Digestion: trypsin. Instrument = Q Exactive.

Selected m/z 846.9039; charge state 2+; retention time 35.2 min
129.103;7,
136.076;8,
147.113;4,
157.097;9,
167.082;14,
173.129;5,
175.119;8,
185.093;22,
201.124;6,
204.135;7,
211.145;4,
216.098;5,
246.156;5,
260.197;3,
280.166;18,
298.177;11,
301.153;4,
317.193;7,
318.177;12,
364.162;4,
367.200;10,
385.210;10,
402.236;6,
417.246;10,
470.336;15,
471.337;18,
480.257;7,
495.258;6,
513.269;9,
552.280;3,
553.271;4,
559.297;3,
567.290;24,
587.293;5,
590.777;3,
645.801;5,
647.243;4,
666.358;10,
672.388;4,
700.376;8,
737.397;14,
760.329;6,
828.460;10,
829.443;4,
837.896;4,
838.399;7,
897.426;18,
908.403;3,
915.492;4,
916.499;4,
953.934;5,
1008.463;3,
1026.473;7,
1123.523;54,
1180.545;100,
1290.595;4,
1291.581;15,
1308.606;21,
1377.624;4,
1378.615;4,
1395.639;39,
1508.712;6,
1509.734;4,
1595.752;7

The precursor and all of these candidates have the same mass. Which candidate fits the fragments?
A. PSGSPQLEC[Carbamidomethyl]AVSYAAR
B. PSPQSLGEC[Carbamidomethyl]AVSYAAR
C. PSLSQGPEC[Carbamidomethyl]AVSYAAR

C

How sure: 99%
Matched peaks:
y1: 175.119
y2: 246.156
y3: 317.193
y4: 480.257
y5: 567.290
y6: 666.358
y7: 737.397
y8: 897.426
y9: 1026.473
y10: 1123.523
y11: 1180.545
y11 2+: 590.777
y12: 1308.606
y13: 1395.639
y14: 1508.712
y15: 1595.752
b2: 185.093
b3: 298.177
b4: 385.210
b5: 513.269
y9-H2O: 1008.463
y12-H2O: 1290.595
y12-NH3: 1291.581
y12-H2O 2+: 645.801
y13-H2O: 1377.624
y13-NH3: 1378.615
b2-H2O: 167.082
b3-H2O: 280.166
b4-H2O: 367.200
b5-H2O: 495.258
b6-H2O: 552.280
a2: 157.097
p-H2O 2+: 837.896
p-NH3 2+: 838.399
internal-SL-CO: 173.129
internal-SL: 201.124
internal-SQ: 216.098
immonium Y: 136.076